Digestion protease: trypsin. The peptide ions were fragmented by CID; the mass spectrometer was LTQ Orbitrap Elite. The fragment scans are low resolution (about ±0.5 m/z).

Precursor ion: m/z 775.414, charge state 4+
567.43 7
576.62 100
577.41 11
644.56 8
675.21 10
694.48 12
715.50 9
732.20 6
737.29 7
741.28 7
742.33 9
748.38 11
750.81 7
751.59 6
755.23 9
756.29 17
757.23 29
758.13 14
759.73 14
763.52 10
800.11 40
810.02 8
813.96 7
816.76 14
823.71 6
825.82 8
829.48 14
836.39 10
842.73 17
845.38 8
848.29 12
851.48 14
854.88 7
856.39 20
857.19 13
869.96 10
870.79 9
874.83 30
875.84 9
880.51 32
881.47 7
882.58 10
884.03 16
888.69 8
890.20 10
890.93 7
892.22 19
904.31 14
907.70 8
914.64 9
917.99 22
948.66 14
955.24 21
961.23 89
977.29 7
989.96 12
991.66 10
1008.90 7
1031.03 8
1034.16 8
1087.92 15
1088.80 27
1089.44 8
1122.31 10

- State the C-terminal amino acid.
  The residue is lysine (K).

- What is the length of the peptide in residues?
  Peptide length = 28 residues.

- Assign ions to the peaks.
  m/z 961.23: y26+++ or b26+++
m/z 800.11: y14++
m/z 880.51: y24+++
m/z 856.39: y15++
m/z 892.22: y16++
m/z 948.66: y17++
m/z 989.96: b18++
m/z 694.48: y6 or b13++
m/z 750.81: b14++
m/z 977.29: y18++

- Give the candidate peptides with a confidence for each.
  AM(ox)ELINQDKSGLAISYLDGKIQTFDIAK 99%